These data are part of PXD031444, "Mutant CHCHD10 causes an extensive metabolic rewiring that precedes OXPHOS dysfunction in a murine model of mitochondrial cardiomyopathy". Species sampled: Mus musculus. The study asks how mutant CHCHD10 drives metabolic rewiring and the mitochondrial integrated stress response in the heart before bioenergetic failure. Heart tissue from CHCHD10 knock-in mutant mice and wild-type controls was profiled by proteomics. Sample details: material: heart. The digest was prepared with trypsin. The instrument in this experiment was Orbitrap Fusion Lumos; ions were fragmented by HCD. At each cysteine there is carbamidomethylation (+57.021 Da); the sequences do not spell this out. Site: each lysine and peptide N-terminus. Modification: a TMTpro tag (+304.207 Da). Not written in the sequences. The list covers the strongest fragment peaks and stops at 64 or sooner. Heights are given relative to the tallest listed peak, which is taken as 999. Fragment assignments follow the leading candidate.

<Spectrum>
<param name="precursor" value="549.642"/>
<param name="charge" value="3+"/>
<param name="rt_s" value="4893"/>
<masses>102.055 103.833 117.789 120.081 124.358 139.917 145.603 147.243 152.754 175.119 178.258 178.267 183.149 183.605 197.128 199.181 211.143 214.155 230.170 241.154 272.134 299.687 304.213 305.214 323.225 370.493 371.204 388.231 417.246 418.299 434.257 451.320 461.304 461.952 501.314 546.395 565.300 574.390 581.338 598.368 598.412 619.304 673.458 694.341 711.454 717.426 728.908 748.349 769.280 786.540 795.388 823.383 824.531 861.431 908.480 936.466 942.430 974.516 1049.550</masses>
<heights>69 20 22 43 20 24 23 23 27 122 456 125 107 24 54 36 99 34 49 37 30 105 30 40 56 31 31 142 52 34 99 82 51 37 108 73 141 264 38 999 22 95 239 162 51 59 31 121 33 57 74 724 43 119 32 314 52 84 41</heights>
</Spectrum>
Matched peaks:
- 175.119: y1 +R
- 388.231: y3 +VN
- 501.314: y4 +L
- 598.368: y5 +P
- 299.687: y5++
- 711.454: y6 +I
- 824.531: y7 +L
- 434.257: b1 +E
- 565.300: b2 +M
- 694.341: b3 +E
- 823.383: b4 +E
- 936.466: b5 +L
- 1049.550: b6 +I
- 272.134: y2-NH3
- 371.204: y3-NH3
- 581.338: y5-NH3
- 795.388: a4
- 183.149: internal-IP-CO
- 211.143: internal-IP
- 102.055: Imm-E
- 305.214: intact tag
Interpretation: EMEELIPLVNR
Confidence: confident, 99%
PTMs: only the fixed ones
Matched intensity: 57%
Backbone bonds with an ion: 9 of 10
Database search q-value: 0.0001
Observed mass: 1645.904 Da
Order not shown by the fragments: V9-N10